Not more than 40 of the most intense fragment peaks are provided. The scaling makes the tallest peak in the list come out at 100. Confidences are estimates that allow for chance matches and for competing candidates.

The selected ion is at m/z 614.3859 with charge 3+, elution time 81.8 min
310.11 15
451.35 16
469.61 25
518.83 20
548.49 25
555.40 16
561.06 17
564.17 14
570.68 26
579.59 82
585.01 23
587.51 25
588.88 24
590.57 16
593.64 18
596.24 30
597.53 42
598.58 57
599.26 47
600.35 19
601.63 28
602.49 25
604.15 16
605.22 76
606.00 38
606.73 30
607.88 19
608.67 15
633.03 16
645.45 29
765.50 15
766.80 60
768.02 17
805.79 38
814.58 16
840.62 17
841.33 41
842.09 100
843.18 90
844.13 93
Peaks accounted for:
y1: 451.35
y2: 548.49
y3: 645.45
y4: 805.79
b3++: 469.61
b4++: 518.83
b5++: 599.26
Suggested sequence: [+304.2071]-TK[+304.2071]VVC[+57.0215]PPK[+304.2071]
Confidence: 0.90
Theoretical neutral mass: 1840.1426 Da
Error: -3.7 ppm
Bonds covered: 5 of 7
Precursor neutral mass: 1840.136 Da
Stretches of unproven order: T1-V3

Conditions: Species of origin: Homo sapiens. Sample details: strain: HEK293A; material: cells; extract: streptavidin pulldown of biotinylated proteins; multiplexed conditions: Galphaq(Q209L)-TurboID, Galphaq(wild type)-TurboID, TurboID-CaaX control. The proteins were cleaved with trypsin. Run on Orbitrap Fusion, fragmented with CID. The fragment scans are low resolution (about ±0.5 m/z).